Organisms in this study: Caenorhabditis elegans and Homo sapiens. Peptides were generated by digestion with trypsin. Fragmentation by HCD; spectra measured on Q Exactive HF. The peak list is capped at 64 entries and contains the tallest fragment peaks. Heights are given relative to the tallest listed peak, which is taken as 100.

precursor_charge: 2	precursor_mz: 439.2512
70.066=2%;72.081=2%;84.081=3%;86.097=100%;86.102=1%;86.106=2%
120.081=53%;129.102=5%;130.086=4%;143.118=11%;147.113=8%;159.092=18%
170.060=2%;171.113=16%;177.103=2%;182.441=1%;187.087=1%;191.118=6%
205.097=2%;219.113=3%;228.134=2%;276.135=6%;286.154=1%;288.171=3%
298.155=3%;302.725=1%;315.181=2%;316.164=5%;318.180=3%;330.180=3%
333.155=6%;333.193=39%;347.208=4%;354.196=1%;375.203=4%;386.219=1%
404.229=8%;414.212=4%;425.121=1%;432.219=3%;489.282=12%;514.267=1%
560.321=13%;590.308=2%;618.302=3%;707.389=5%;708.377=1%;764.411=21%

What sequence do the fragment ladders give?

With a charge of 2+, the precursor at m/z 439.2512 amounts to 876.488 Da as a neutral molecule.

y series, C-terminal residue first, counted from water plus a proton (19.018):
y1 147.113: +128.095 = K
y2 333.193: +186.080 = W
y(n) 489.282: +156.089 = tentatively R, or G + V, order unknown
y(n) 560.321: +71.039 = A
y(n) 707.389: +147.068 = F
y(n) 764.411: +57.022 = G
Final y -> MH+: 113.08 = L/I

b ions read from the N-terminal end; the starting point is a proton (1.007):
b2 171.113: +170.106 = tentatively A + V, or G + L/I, order unknown
b3 318.180: +147.067 = F

What the steps support is LGFA{156.089}WK; they leave the rest open. Mass does not tell L from I, so L stands for either.

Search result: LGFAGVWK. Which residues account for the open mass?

156.089 = GV (calculated 156.090)
Peptide mass: 876.486 Da (calculated).

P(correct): 99%
Ion assignments:
y1	147.113
y2	333.193
y4	489.282
y5	560.321
y6	707.389
y6^2+	354.196
y7	764.411
b2	171.113
b3	318.180
y1-18	129.102
y1-17	130.086
y2-18	315.181
y2-17	316.164
a2	143.118
internal GF-28	177.103
internal FA-28	191.118
internal GF	205.097
internal FA	219.113
internal AGV	228.134
internal GFA	276.135
internal VW	286.154
internal GFAG	333.155
internal FAGV	375.203
internal AGVW	414.212
V immonium	72.081
K-17 immonium	84.081
L/I immonium	86.097
F immonium	120.081
W immonium	159.092